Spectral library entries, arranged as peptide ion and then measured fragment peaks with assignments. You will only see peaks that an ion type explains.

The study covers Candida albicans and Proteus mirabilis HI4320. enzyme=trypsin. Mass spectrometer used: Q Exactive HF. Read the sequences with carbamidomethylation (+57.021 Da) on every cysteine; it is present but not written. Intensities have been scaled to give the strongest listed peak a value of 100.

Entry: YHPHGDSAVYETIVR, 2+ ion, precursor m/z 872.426
136.076: 12 "immonium Y"; 158.093: 3 "y1-NH3"; 167.094: 3 "int. HG-CO"; 175.119: 29 "y1";
195.088: 11 "int. HG"; 207.125: 26 "int. HP-CO"; 235.119: 93 "int. HP"; 257.163: 6 "y2-NH3";
273.135: 36 "a2"; 274.190: 4 "y2"; 292.140: 5 "int. PHG"; 301.130: 100 "b2";
310.118: 6 "int. HGD"; 380.174: 3 "b3-H2O"; 387.274: 4 "y3"; 398.188: 6 "b3";
407.169: 8 "int. PHGD"; 488.320: 19 "y4"; 507.247: 2 "int. YETI"; 617.365: 7 "y5";
673.839: 16 "y12++"; 713.367: 4 "y13-H2O++"; 713.868: 5 "y13-H2O++ M+1"; 780.427: 19 "y6";
879.498: 10 "y7"; 950.530: 10 "y8"; 1037.564: 33 "y9"; 1152.593: 14 "y10";
1191.611: 4 "y11-H2O"; 1209.611: 68 "y11"; 1346.670: 16 "y12"; 1443.722: 50 "y13"
ID confidence: 99%

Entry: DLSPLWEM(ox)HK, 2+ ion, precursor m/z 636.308
129.103: 38 "y1-H2O"; 130.086: 8 "y1-NH3"; 147.113: 11 "y1"; 159.092: 8 "immonium W";
201.124: 100 "a2"; 229.118: 30 "b2"; 266.161: 7 "y2-H2O"; 280.166: 5 "int. LSP-H2O";
284.173: 12 "y2"; 298.142: 4 "b3-H2O"; 298.177: 3 "int. LSP"; 316.151: 3 "b3";
431.208: 7 "y3"; 496.253: 5 "y4-CH4SO"; 526.268: 4 "int. PLWE"; 560.250: 7 "y4";
682.328: 18 "y5-CH4SO"; 746.332: 19 "y5"; 859.412: 8 "y6"; 892.466: 11 "y7-CH4SO";
956.466: 7 "y7"
ID confidence: 99%

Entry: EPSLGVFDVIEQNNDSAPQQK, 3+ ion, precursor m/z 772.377
120.081: 31 "immonium F"; 129.102: 42 "y1-H2O"; 130.086: 18 "y1-NH3"; 147.113: 20 "y1";
209.093: 9 "b2-H2O"; 227.102: 11 "b2"; 257.160: 23 "y2-H2O"; 258.145: 31 "y2-NH3";
275.170: 22 "y2"; 296.124: 14 "b3-H2O"; 354.177: 23 "int. PQQ"; 362.172: 8 "int. VFD";
386.205: 10 "y3-NH3"; 409.207: 16 "b4-H2O"; 419.192: 6 "int. GVFD"; 466.227: 40 "b5-H2O";
483.257: 14 "y4-NH3"; 500.282: 100 "y4"; 565.301: 27 "b6-H2O"; 571.318: 18 "y5";
583.310: 12 "b6"; 658.349: 11 "y6"; 827.380: 7 "b8-H2O"; 845.400: 16 "b8";
887.414: 9 "y8"; 944.458: 8 "b9"; 1001.468: 8 "y9"
ID confidence: 99%

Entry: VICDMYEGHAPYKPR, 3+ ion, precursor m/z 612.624
133.043: 27 "immonium C(cam)"; 136.076: 38 "immonium Y"; 175.119: 40 "y1"; 185.165: 94 "a2";
195.088: 17 "int. GH"; 213.160: 16 "b2"; 248.071: 7 "int. CD-CO"; 255.146: 12 "y2-NH3";
266.126: 9 "int. GHA"; 272.172: 29 "y2"; 276.065: 54 "int. CD"; 389.218: 14 "int. PYK";
400.265: 7 "y3"; 407.106: 38 "int. CDM"; 643.356: 8 "y5-NH3"; 660.384: 100 "y5";
731.419: 47 "y6"; 868.472: 15 "y7"; 925.510: 31 "y8"; 1054.545: 17 "y9";
1217.610: 11 "y10"
ID confidence: 99%

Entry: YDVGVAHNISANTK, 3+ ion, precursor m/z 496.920
129.102: 31 "y1-H2O"; 130.086: 14 "y1-NH3"; 136.076: 100 "immonium Y"; 147.113: 18 "y1";
228.133: 3 "int. GVA"; 230.149: 2 "y2-H2O"; 248.160: 6 "y2"; 251.102: 12 "a2";
256.167: 2 "int. VGV"; 272.124: 6 "int. DVG"; 279.096: 9 "b2"; 323.147: 3 "int. AHN";
362.204: 4 "y3"; 365.192: 3 "int. HNI"; 386.202: 3 "int. NISA"; 433.240: 3 "y4";
434.218: 2 "y8-NH3++"; 436.229: 2 "int. AHNI"; 452.226: 2 "int. HNIS"; 520.274: 7 "y5";
633.355: 2 "y6"; 747.398: 9 "y7"; 884.466: 4 "y8"
ID confidence: 99%